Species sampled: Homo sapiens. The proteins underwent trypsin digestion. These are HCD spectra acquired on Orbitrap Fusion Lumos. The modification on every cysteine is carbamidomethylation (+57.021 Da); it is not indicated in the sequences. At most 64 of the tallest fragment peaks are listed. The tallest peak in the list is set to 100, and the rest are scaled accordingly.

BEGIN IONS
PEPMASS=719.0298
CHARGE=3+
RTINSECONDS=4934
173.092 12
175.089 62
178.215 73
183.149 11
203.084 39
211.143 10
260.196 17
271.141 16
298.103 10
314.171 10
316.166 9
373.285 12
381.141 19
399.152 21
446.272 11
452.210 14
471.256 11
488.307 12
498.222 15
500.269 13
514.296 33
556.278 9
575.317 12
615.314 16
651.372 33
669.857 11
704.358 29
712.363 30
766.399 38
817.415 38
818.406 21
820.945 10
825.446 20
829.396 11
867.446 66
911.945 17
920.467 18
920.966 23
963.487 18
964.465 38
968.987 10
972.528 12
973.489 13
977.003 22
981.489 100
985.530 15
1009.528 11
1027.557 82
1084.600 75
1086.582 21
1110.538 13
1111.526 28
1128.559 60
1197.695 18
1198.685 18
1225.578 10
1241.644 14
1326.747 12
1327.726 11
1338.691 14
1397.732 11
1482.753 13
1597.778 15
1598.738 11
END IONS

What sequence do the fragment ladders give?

The precursor's neutral mass is 2154.068 Da, given m/z 719.0298 and charge 3+.

Start at 19.018 (water plus a proton) and follow the y series from the C-terminus:
y2 260.196: +241.178 = a mass that would fit K + L/I
y3 373.285: +113.089 = L/I
y4 488.307: +115.022 = D
y5 651.372: +163.065 = Y
y6 766.399: +115.027 = D
y7 867.446: +101.047 = T
y8 981.489: +114.043 = N
y9 1128.559: +147.070 = F
y10 1241.644: +113.085 = L/I
y11 1338.691: +97.047 = P
y13 1482.753: +144.062 = a mass that would fit G + S
y14 1597.778: +115.025 = D
Last y ion to whole peptide (MH+): 557.30 = a stretch that the mass alone does not identify

The b series goes from the N-terminus, and its starting value is a proton (1.007):
b2 203.084: +202.077 = a mass that would fit A + M, or D + S, or T + T
b3 316.166: +113.082 = L/I

Across the two ladders, b 316.166 to the complement of y 1597.778: 242.14 = a mass that would fit E + L/I, or K + N

Reading, N- to C-terminus: [202.077]L[242.14]D[144.062]PLFNTDYDL[241.178] (unresolved stretches are given as masses). L is written for L/I.

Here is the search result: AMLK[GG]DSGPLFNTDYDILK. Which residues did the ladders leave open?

- AM: calculated 202.078, observed 202.077
- K[GG]: calculated 242.138, observed 242.14
- SG: calculated 144.053, observed 144.062
- LK: calculated 241.179, observed 241.178
Whole peptide: calculated 2154.067 Da, measured 2154.068.

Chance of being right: 0.99
Annotation: {"175.089": "a2+", "183.149": "internal PL-CO", "203.084": "b2+", "211.143": "internal PL", "260.196": "y2+", "271.141": "b4-NH3++", "316.166": "b3+", "373.285": "y3+", "471.256": "internal LK[GG]D", "488.307": "y4+", "556.278": "y9-NH3++", "651.372": "y5+", "669.857": "y11++", "766.399": "y6+", "867.446": "y7+", "911.945": "y15-NH3++", "920.467": "y15++", "920.966": "y15++ iso1", "963.487": "y8-H2O+", "964.465": "y8-NH3+", "977.003": "y16++", "981.489": "y8+", "1009.528": "b9-H2O+", "1110.538": "y9-H2O+", "1111.526": "y9-NH3+", "1128.559": "y9+", "1241.644": "y10+", "1338.691": "y11+", "1482.753": "y13+", "1597.778": "y14+"}